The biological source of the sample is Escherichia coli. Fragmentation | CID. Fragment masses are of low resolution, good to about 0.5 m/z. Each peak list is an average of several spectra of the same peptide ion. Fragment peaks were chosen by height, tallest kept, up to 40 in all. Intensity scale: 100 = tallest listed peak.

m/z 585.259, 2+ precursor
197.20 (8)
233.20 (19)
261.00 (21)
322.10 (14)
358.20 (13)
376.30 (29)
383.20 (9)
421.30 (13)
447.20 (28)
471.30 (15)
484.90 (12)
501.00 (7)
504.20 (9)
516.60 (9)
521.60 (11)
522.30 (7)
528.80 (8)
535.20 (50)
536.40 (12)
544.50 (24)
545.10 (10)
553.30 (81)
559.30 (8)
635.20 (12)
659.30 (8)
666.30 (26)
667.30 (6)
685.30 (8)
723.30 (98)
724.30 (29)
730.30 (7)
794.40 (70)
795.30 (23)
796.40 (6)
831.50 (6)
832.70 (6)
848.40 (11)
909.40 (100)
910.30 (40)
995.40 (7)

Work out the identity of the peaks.
322.10 y_2 +M(ox)R; 421.30 y_3 +V; 535.20 y_4 +N; 666.30 y_5 +M; 723.30 y_6 +G; 794.40 y_7 +A; 909.40 y_8 +D; 261.00 b_2 +M(ox)L; 376.30 b_3 +D; 447.20 b_4 +A; 504.20 b_5 +G; 635.20 b_6 +M; 848.40 b_8 +NV; 995.40 b_9 +M(ox); 358.20 b_3-H2O; 831.50 b_8-NH3; 233.20 a_2; 667.30 y_5 13C; 724.30 y_6 13C; 795.30 y_7 13C; 910.30 y_8 13C

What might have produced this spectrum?
M(ox)LDAGMNVM(ox)R (almost certain)

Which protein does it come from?
Pyruvate kinase I (pykF, P0AD61), residues 23 to 32.